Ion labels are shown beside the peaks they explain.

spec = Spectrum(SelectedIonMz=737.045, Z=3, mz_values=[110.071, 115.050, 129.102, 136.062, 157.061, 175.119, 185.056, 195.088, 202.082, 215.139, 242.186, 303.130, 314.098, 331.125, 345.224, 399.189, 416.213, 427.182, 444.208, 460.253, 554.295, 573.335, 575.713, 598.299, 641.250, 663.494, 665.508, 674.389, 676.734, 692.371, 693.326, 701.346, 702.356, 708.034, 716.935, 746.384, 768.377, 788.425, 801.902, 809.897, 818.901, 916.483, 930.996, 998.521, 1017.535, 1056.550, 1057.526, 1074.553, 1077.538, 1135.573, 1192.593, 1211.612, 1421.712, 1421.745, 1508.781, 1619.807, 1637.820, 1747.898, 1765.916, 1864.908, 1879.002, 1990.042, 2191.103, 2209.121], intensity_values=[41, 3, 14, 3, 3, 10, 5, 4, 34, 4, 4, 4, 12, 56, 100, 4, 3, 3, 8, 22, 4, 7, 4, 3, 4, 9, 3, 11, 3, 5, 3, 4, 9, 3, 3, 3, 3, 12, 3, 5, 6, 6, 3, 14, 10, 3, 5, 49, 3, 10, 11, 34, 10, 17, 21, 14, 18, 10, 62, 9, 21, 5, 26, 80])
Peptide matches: no confident match
Neutral mass: 2208.113 Da

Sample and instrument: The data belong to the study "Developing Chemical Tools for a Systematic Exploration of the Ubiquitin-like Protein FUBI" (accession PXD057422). Origin (species): Homo sapiens. Recorded for this sample: strain: HEK293T; material: cell lysate pulldown; extract: neutravidin affinity pulldown. Enzyme: trypsin. Note that the instrument was Orbitrap Exploris 480. Peaks come from MaxQuant's processed lists, in which most multiply charged fragments are given as 1+.